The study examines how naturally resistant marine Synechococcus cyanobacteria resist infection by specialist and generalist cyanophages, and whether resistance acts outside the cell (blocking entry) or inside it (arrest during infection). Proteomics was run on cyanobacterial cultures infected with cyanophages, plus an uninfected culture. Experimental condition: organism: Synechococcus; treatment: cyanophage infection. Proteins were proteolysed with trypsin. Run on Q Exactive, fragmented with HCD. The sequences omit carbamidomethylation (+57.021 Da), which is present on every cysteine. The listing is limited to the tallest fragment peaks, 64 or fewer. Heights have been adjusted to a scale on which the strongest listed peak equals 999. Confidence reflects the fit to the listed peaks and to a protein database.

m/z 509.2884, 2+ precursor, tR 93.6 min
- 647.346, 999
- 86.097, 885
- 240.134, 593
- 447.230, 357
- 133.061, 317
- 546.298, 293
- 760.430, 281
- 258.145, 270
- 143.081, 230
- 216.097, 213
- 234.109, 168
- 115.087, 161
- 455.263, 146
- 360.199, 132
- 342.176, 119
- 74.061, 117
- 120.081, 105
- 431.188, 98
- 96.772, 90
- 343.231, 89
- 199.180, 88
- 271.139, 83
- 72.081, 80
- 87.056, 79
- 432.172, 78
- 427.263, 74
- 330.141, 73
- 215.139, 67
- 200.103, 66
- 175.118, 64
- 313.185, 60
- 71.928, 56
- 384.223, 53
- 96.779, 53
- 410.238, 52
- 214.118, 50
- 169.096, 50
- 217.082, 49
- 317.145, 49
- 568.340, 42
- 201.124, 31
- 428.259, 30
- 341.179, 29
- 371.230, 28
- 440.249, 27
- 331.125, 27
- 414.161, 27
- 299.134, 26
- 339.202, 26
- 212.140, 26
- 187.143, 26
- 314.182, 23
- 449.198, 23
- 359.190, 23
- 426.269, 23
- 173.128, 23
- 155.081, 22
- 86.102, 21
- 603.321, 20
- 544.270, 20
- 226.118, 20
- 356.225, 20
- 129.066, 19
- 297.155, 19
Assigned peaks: y1 +R 175.12, y4 +GGA 360.20, y5 +S 447.23, y6 +V 546.30, y7 +T 647.35, y8 +I 760.43, b3 +GSL 258.15, b4 +I 371.23, y9-H2O 2+ 428.26, b3-H2O 240.13, a4 343.23, int GA 129.07, int SL-CO 173.13, int IT-CO 187.14, int SL 201.12, int IT 215.14, V immonium 72.08, T immonium 74.06, L/I immonium 86.10
Top candidate: GSLITVSGGAR 99%
Chemical formula: C42H76N14O15 | Calculated monoisotopic mass: 1016.5615 Da | Intensity explained: 58% | Backbone bonds with an ion: 6 of 10 | Order not shown by the fragments: G1-L3, G8-A10